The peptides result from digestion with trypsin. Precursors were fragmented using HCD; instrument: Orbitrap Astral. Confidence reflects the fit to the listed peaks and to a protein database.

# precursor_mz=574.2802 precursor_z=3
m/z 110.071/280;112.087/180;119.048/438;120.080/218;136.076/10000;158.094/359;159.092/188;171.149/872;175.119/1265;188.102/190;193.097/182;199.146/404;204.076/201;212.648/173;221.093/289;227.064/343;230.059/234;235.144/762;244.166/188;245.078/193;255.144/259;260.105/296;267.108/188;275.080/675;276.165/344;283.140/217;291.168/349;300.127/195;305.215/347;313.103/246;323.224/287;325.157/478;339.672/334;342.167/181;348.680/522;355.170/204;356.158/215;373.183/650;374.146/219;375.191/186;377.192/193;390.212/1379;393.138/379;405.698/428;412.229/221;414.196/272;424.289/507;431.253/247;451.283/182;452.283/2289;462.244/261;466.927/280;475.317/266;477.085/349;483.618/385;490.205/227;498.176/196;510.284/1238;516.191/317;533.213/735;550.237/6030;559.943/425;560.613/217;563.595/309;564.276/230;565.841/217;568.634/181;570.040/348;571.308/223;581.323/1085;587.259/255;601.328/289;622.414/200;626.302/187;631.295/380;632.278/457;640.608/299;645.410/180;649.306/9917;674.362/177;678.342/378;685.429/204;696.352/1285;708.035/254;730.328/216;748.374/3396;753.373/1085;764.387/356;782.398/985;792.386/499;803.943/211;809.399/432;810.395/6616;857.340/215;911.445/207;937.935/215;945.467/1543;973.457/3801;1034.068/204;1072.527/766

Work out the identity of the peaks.
m/z 175.119: y1
m/z 276.165: y2
m/z 390.212: y3
m/z 550.237: y4
m/z 649.306: y5
m/z 325.157: y5++
m/z 748.374: y6
m/z 911.445: y7
m/z 452.283: b1
m/z 581.323: b2
m/z 696.352: b3
m/z 753.373: b4
m/z 810.395: b5
m/z 973.457: b6
m/z 1072.527: b7
m/z 158.094: y1-NH3
m/z 373.183: y3-NH3
m/z 533.213: y4-NH3
m/z 267.108: y4-NH3++
m/z 631.295: y5-H2O
m/z 632.278: y5-NH3
m/z 678.342: b3-H2O
m/z 792.386: b5-H2O
m/z 424.289: a1
m/z 782.398: a5
m/z 945.467: a6
m/z 171.149: int(VV-CO)
m/z 193.097: int(GY-CO)
m/z 199.146: int(VV)
m/z 221.093: int(GY)
m/z 227.064: int(ED-H2O)
m/z 245.078: int(ED)
m/z 260.105: int(VC(+57.02))
m/z 275.080: int(C(+57.02)N)
m/z 374.146: int(VC(+57.02)N)
m/z 393.138: int(DGGY)
m/z 112.087: immonium R-NH3
m/z 120.080: immonium F
m/z 136.076: immonium Y
m/z 305.215: cleaved tag

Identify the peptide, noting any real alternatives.
(+304.21)-FEDGGYVVC(+57.02)NTR 99%

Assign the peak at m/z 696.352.
That peak, m/z 696.352, is b3: the first 3 residues (FED), charge 1+.

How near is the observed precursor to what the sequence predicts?
The calculated m/z comes out at 574.2810, for an error of -1.4 ppm.

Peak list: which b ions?
b1, b2, b3, b4, b5, b6 and b7.

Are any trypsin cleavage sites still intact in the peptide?
None.